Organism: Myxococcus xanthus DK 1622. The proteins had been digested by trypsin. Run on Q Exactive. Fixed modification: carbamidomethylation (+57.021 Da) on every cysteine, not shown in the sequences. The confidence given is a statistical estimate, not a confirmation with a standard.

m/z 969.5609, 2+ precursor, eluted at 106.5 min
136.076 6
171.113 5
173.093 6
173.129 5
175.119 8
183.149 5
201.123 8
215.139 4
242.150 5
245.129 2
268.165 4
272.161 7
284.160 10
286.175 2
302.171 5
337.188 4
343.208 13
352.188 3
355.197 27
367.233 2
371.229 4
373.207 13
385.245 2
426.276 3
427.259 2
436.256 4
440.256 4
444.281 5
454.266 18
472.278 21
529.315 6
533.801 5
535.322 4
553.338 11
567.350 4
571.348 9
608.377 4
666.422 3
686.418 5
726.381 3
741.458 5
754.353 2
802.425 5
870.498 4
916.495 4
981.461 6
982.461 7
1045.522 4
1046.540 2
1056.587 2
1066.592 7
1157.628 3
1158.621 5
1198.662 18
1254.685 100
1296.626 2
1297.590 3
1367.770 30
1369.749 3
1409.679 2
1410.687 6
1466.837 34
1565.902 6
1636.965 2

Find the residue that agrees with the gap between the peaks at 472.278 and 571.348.
The residue mass of valine (V) is 99.068, which matches the gap of 99.070.

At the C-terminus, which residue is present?
Residue: arginine (R).

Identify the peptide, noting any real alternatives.
- SLTAVVLPTWELVSVPAR: secure, 99%

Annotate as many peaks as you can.
y1 = 175.119, y3 = 343.208, y5 = 529.315, y7 = 741.458, y8 = 870.498, y9 = 1056.587, y10 = 1157.628, y11 = 1254.685, y12 = 1367.770, y13 = 1466.837, y14 = 1565.902, y15 = 1636.965, b2 = 201.123, b3 = 302.171, b4 = 373.207, b5 = 472.278, b6 = 571.348, b3-18 = 284.160, b4-18 = 355.197, b5-18 = 454.266, b6-18 = 553.338, b7-18 = 666.422, a2 = 173.129, a5 = 444.281, AV internal = 171.113, TA internal = 173.093, LT internal = 215.139, VPA internal = 268.165, TAV internal = 272.161, LTA internal = 286.175, TAVV internal = 371.229, LTAV internal = 385.245, PTWELV internal = 726.381